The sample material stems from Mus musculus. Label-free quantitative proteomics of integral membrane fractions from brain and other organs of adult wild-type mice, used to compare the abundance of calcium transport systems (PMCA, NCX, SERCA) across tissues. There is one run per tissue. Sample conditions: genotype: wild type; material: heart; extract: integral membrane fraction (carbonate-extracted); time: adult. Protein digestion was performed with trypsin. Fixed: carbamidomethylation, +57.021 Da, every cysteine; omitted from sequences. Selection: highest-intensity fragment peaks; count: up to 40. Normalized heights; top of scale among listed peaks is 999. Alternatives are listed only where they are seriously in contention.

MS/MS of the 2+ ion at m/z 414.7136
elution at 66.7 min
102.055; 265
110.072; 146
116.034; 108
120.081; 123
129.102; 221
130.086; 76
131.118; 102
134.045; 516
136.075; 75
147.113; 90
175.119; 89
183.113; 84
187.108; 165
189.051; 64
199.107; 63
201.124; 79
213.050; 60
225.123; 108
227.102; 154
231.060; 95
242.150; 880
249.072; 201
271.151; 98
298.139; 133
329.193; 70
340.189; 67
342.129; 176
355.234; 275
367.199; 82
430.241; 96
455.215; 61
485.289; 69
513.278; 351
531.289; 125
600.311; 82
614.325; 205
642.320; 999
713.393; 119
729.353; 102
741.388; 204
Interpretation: DSLPSGPR
Certainty: high, 90%
Other contenders: none
PTMs: none; Calculated mass: 827.4137 Da; Precursor error: -1.3 ppm; Intensity explained: 11%; Cleavages seen: 4 of 7; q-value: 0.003; Protein: Transport and Golgi organization protein 1 homolog (Mia3, Q8BI84); Residues whose order the peaks leave open: S2-L3, P4-S5, G6-P7
Labelled peaks: y1 (175.119); b3-18 (298.139); y3 (329.193); y5 (513.278); y7 (713.393)